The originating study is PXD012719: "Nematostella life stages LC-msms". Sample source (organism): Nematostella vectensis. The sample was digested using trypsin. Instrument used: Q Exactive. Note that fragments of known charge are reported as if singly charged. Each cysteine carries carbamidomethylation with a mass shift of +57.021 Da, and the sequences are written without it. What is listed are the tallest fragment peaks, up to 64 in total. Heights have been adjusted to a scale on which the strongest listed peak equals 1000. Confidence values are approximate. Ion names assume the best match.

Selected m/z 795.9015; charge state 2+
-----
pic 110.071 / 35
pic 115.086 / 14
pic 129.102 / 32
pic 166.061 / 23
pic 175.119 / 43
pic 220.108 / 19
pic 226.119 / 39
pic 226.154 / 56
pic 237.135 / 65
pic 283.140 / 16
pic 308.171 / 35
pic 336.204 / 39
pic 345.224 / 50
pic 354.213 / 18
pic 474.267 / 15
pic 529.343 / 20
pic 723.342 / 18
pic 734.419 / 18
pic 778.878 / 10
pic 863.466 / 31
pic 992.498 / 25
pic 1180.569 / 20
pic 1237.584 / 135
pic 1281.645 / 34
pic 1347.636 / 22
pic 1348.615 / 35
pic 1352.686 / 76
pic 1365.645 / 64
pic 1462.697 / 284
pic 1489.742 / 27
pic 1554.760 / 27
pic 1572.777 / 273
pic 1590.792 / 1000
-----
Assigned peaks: 175.119 [y_1 +R], 345.224 [y_3 +GL], 474.267 [y_4 +E], 734.419 [y_6 +FI], 863.466 [y_7 +E], 992.498 [y_8 +E], 1180.569 [y_10 +GM], 1237.584 [y_11 +G], 1365.645 [y_12 +Q], 1462.697 [y_13 +P], 226.154 [b_2 +KP], 354.213 [b_3 +Q], 1347.636 [y_12-H2O], 1348.615 [y_12-NH3], 723.342 [y_13-NH3++], 336.204 [b_3-H2O], 1590.792 [parent], 283.140 [PQG internal]
Best candidate: KPQGGMEEFIEGLR
Probability: 0.99
PTMs: none
Chemical formula: C69H111N19O22S
Error: +0.8 ppm
Backbone bonds with an ion: 10 of 13
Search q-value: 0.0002
Species: Nematostella vectensis
Measured neutral mass: 1589.788 Da
Residues whose order the peaks leave open: G5-M6, F9-I10, G12-L13